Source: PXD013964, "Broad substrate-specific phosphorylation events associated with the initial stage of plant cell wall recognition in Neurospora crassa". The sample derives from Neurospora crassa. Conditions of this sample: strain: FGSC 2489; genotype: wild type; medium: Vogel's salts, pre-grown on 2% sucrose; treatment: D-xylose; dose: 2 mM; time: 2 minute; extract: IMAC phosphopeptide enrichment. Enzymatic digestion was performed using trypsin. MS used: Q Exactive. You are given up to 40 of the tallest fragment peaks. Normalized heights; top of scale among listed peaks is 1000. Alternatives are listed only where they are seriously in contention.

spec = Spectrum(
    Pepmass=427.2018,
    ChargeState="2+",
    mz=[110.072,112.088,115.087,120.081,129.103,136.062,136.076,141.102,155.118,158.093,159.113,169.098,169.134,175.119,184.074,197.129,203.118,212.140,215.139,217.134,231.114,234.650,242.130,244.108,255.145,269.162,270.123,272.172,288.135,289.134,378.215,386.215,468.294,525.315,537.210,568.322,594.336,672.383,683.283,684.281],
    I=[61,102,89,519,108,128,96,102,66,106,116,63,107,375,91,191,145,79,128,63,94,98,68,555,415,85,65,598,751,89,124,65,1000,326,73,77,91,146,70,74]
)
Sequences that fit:
* T(+79.97)FGPVPR, 0.99
PTMs: phosphorylation on T1 | Intensity explained: 65% | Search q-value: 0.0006 | From protein: Uncharacterized protein (NCU01297, Q1K7W7) | Protein's organism: Neurospora crassa
Peaks accounted for: 175.119 = y1 | 272.172 = y2 | 468.294 = y4 | 234.650 = y4 2+ | 525.315 = y5 | 672.383 = y6 | 158.093 = y1-NH3 | 255.145 = y2-NH3 | 231.114 = b2-H3PO4 | 288.135 = b3-H3PO4 | 378.215 = prec-H3PO4 2+ | 169.134 = internal PV-CO | 197.129 = internal PV | 112.088 = immonium R-NH3 | 120.081 = immonium F